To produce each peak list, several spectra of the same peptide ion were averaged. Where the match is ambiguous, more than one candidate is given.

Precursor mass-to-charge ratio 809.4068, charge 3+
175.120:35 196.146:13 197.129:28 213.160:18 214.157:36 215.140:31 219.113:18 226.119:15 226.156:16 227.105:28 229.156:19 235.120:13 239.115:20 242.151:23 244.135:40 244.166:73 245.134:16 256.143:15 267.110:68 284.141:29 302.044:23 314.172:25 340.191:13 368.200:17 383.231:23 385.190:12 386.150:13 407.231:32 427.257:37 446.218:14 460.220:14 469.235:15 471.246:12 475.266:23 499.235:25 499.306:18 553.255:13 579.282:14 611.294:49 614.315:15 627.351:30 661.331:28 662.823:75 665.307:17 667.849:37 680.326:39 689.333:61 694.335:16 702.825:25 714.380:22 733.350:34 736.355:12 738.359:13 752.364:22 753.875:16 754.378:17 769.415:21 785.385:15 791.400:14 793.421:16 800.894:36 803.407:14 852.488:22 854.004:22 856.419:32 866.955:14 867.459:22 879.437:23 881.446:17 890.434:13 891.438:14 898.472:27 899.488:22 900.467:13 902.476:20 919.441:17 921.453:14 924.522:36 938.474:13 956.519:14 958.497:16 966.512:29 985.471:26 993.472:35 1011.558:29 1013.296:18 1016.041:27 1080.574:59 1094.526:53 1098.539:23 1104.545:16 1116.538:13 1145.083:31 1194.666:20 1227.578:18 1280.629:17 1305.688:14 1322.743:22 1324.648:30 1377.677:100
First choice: HEEVQALLGDAQTIADQERFR, probability 99%
Modified residues: none
Bond coverage: 11 of 20
Source protein: Peptide chain release factor RF1 (prfA, P0A7I0)
Protein positions: 16-36
Organism: Escherichia coli
Residues the ladder does not order: G9-D10, A11-I14, A15-D16, Q17-F20
Peak annotations:
mz,ion
175.120,y1
368.200,y5++
921.453,y7
667.849,y11++
753.875,y13++
866.955,y15++
902.476,y16++
966.512,y17++
1016.041,y18++
1080.574,y19++
1145.083,y20++
267.110,b2
239.115,a2
803.407,precursor-H2O+++
754.378,y13++ 13C
867.459,y15++ 13C

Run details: This one is from Escherichia coli. Fragmentation method: HCD.